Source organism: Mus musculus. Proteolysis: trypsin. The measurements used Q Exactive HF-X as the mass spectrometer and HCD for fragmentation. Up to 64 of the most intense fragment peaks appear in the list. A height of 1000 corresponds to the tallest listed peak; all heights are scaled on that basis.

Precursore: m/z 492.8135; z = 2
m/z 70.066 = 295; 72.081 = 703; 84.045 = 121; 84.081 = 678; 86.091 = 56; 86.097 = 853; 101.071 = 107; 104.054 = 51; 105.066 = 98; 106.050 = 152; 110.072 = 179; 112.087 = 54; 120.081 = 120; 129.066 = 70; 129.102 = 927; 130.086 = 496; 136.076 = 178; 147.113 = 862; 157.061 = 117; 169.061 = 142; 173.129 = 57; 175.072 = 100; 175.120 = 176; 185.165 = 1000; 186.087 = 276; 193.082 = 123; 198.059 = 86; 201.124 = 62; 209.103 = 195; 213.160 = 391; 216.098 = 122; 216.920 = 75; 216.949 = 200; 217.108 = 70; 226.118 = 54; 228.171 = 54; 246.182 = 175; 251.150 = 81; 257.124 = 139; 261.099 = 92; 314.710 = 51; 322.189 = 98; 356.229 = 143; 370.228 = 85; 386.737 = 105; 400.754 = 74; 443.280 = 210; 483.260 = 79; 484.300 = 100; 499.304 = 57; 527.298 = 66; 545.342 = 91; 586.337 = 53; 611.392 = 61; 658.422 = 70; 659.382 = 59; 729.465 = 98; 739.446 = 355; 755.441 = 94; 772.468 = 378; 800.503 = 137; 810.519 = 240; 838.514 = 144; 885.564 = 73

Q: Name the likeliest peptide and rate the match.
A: VILREQVK (0.99)

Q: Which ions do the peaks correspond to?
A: 72.081 (imm. V), 84.045 (imm. E-H2O), 84.081 (imm. K-NH3), 86.097 (imm. L/I), 101.071 (imm. Q), 112.087 (imm. R-NH3), 129.102 (y1-H2O), 130.086 (y1-NH3), 147.113 (y1), 185.165 (a2), 213.160 (b2), 228.171 (y2-H2O), 246.182 (y2), 356.229 (y3-H2O), 370.228 (b6++), 386.737 (y6++), 443.280 (y7++), 484.300 (precursor-NH3++), 611.392 (b5), 659.382 (y5), 739.446 (b6), 755.441 (y6-NH3), 772.468 (y6), 810.519 (a7), 838.514 (b7)

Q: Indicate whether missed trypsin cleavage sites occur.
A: 1 altogether: after R4.

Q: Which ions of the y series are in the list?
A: y1, y2, y5, y6 and y7.

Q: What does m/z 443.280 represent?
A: For m/z 443.280, the assignment is y7++: the last 7 residues (ILREQVK), charge 2+.